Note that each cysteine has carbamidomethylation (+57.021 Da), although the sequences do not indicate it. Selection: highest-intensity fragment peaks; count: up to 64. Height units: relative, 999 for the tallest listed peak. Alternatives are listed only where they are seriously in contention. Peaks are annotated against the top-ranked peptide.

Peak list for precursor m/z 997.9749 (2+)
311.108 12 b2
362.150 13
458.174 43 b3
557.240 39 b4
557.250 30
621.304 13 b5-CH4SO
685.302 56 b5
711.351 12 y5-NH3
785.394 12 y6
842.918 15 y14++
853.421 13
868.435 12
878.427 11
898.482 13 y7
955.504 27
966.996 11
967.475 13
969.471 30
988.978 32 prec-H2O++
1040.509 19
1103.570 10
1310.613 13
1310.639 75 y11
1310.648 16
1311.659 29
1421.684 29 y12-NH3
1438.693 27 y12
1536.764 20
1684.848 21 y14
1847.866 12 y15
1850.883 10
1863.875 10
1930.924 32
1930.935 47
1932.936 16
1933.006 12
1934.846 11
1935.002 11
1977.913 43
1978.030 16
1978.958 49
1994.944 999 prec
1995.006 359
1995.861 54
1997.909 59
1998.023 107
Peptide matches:
1. M(+15.99)YFVQPDAEIGFYDKR: very likely, 90%
Modified residues: oxidation on M1 | Error: +5.4 ppm | Matched intensity: 56% | Neutral mass: 1993.935 Da | Order not shown by the fragments: P6-E9, G11-R16

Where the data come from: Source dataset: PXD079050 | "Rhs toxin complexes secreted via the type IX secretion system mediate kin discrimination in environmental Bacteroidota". Organism: Chryseobacterium nematophagum. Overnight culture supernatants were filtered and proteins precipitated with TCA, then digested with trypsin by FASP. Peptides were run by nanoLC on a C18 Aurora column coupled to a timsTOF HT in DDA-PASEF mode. Sample details: material: culture supernatant (secreted proteins); time: overnight culture; extract: TCA precipitation. Proteins were digested with trypsin. MS/MS acquired on timsTOF HT.